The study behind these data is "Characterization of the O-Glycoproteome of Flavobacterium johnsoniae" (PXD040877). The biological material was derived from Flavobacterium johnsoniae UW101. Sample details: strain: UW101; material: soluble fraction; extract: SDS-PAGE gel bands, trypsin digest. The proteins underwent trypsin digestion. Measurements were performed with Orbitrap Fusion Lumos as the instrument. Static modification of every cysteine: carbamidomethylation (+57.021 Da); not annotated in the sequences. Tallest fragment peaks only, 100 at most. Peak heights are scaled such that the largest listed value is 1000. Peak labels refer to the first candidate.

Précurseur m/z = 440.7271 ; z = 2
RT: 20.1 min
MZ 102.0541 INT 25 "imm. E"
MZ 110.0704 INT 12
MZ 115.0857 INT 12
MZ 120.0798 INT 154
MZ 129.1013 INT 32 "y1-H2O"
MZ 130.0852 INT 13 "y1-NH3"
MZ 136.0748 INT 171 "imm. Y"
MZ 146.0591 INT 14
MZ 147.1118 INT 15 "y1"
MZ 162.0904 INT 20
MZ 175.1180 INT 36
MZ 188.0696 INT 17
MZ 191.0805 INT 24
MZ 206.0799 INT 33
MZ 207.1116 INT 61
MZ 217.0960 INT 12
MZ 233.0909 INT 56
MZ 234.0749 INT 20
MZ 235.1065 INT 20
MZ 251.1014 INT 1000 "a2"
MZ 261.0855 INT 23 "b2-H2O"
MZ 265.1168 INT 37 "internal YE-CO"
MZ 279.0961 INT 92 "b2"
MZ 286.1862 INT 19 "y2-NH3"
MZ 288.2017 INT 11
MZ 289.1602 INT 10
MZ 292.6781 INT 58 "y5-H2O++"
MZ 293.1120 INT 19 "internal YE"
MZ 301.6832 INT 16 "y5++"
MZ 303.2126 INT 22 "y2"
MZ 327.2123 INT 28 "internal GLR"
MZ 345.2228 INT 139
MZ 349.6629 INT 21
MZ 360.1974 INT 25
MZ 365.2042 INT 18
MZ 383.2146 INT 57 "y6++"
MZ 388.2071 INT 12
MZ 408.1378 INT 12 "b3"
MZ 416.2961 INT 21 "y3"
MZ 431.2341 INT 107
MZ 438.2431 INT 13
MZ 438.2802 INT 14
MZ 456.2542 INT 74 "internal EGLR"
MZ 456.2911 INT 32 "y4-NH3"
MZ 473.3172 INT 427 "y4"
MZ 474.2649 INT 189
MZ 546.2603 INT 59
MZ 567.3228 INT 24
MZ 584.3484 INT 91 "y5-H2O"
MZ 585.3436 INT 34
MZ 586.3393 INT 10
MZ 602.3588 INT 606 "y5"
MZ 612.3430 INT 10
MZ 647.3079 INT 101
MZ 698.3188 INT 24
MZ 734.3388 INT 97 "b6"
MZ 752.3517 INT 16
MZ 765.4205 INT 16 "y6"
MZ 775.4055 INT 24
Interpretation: DYEGLRK (99%)
Mods: none
Formula: C38H61N11O13
Intensity explained: 69%
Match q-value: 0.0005
Protein match: alpha-L-fucosidase (Fjoh_2040, A5FIA5)
Taxon: Flavobacterium johnsoniae
Order taken from the database: none